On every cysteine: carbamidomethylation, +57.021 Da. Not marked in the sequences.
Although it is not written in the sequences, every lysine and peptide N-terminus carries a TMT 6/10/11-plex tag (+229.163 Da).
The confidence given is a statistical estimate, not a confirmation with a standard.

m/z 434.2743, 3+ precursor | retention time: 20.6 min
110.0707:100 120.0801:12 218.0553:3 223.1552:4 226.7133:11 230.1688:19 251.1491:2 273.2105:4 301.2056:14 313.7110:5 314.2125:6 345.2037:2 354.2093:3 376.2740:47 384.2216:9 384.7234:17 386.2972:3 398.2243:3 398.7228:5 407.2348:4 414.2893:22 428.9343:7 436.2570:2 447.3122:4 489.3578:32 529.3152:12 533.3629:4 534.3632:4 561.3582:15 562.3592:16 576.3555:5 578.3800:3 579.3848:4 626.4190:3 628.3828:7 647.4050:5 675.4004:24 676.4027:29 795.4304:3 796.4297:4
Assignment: ALFNHLK
Probability correct: 0.99
Elemental formula: C56[13C]8H103N13[15N]2O13; Theoretical neutral mass: 1299.8069 Da; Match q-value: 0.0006; Protein: Large ribosomal subunit protein uL13c (RPL13, Q9SYL9); Residues: 207-213
Ions assigned: 110.0707 imm H, 120.0801 imm F, 223.1552 internal HL-CO, 230.1688 tag ion, 251.1491 internal HL, 273.2105 a1+, 301.2056 b1+, 313.7110 y3++, 376.2740 y1+, 386.2972 a2+, 414.2893 b2+, 489.3578 y2+, 533.3629 a3+, 561.3582 b3+, 626.4190 y3+, 647.4050 a4+, 675.4004 b4+, 795.4304 b5-NH3+

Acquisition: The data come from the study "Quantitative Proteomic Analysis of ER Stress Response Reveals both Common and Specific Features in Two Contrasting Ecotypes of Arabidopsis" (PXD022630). The sample material stems from Arabidopsis thaliana. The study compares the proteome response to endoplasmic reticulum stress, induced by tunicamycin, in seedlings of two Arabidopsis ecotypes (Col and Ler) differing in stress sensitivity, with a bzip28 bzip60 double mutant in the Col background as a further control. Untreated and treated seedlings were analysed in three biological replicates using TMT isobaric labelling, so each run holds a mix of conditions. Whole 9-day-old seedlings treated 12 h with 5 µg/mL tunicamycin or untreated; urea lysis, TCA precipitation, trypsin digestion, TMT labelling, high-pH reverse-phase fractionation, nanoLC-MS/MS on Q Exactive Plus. The proteins were cleaved with trypsin. Precursors were fragmented using HCD.